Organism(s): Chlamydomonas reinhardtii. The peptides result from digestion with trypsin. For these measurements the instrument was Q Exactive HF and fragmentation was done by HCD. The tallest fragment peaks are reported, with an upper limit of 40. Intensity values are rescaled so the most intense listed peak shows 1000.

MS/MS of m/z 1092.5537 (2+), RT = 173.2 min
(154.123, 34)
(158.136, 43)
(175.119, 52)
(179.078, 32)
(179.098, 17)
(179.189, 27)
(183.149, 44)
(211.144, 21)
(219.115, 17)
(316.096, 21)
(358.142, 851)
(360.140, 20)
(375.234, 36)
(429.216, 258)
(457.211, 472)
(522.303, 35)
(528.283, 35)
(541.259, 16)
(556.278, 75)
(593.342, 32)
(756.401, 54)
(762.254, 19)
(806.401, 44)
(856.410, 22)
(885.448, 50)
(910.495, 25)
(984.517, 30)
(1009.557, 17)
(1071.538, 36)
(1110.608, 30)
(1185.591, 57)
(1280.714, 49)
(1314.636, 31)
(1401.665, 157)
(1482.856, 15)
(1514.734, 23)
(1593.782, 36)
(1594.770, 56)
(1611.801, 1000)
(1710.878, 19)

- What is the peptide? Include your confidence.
  QVM(+15.99)VVPISENSVEYAFTVR [firm]

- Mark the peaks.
  175.119 (y1), 375.234 (y3), 522.303 (y4), 593.342 (y5), 756.401 (y6), 885.448 (y7), 984.517 (y8), 1071.538 (y9), 1185.591 (y10), 1314.636 (y11), 1401.665 (y12), 1514.734 (y13), 1611.801 (y14), 806.401 (y14++), 1710.878 (y15), 1593.782 (y14-H2O), 1594.770 (y14-NH3), 358.142 (b3-NH3), 457.211 (b4-NH3), 556.278 (b5-NH3), 183.149 (internal-PI-CO), 211.144 (internal-PI), 541.259 (internal-PISEN)

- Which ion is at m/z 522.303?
  m/z: 522.303 | Ion: y4 | Description: the last 4 residues (FTVR), charge 1+

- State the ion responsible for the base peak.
  The m/z 1611.801 peak is y14, meaning the last 14 residues (PISENSVEYAFTVR), charge 1+.